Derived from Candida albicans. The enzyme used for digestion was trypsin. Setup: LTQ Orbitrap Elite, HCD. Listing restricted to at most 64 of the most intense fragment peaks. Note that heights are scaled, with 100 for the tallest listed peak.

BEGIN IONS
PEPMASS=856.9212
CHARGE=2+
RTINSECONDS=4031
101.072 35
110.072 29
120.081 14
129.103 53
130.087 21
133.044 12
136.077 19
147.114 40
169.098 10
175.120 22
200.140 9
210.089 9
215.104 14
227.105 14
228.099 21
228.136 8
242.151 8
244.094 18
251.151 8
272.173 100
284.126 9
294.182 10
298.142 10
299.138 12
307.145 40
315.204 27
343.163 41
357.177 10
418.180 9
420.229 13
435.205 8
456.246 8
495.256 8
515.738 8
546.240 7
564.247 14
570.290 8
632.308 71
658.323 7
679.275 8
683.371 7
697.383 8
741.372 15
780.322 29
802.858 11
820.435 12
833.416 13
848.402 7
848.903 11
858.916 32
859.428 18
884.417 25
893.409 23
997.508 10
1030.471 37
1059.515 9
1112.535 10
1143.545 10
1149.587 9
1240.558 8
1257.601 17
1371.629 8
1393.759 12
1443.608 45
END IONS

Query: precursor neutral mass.
Applying (m/z − 1.00728) × 2 yields 1711.828 Da.

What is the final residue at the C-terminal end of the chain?
Lysine, K.

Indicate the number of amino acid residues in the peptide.
Number of residues: 14.

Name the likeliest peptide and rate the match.
- VDQLNLHLTDEQC(+57.02)K [99%]

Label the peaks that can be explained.
101.07 imm. Q, 110.07 imm. H, 129.10 y1-18, 130.09 y1-17, 133.04 imm. C(cam), 147.11 y1, 215.10 b2, 307.15 y2, 343.16 b3, 357.18 int(DQL), 418.18 y3-17, 435.21 y3, 456.25 b4, 515.74 y8^2+, 546.24 y4-18, 564.25 y4, 570.29 b5, 679.28 y5, 683.37 b6, 780.32 y6, 820.44 b7, 848.40 parent-17^2+, 848.90 parent-17^2+ iso1, 893.41 y7, 1030.47 y8, 1143.55 y9, 1149.59 b10, 1240.56 y10-17, 1257.60 y10

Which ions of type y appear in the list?
y1, y2, y3, y4, y5, y6, y7, y8, y9 and y10.

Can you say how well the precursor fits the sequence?
The error is +4.6 ppm relative to the theoretical m/z of 856.9172.